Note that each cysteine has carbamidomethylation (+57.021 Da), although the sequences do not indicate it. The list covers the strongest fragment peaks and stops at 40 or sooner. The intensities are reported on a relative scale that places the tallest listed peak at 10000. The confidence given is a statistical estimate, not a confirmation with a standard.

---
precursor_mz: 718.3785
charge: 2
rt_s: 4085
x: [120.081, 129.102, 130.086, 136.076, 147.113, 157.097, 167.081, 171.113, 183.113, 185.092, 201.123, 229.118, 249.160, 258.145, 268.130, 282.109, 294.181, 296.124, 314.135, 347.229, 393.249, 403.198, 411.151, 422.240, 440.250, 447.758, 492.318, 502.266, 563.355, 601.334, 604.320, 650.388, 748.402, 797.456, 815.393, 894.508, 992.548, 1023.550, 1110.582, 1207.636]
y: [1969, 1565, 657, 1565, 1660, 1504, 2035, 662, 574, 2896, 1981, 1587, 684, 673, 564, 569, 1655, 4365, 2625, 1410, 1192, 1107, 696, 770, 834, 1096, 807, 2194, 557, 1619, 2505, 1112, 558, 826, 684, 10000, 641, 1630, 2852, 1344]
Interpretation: IDPSEPFSAVVFK
ID confidence: 99%
Modified residues: none
Theoretical neutral mass: 1434.7395 Da
Mass error: +2.1 ppm
Matched intensity: 85%
Cleavages seen: 11 of 12
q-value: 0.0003
Residues the ladder does not order: I1-D2
Fragment ions: 120.08: imm. F | 129.10: y1-H2O | 130.09: y1-NH3 | 147.11: y1 | 157.10: PS-CO internal | 167.08: PS-H2O internal | 171.11: AV internal | 185.09: PS internal | 201.12: a2 | 229.12: b2 | 258.15: SAV internal | 294.18: y2 | 296.12: PSE-H2O internal | 314.14: PSE internal | 393.25: y3 | 403.20: PFSA internal | 447.76: y8++ | 492.32: y4 | 502.27: PFSAV internal | 563.36: y5 | 601.33: PFSAVV internal | 604.32: y11++ | 650.39: y6 | 797.46: y7 | 894.51: y8 | 1023.55: y9 | 1110.58: y10 | 1207.64: y11

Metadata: Cleavage enzyme: trypsin. Acquisition: HCD on Orbitrap Exploris 480.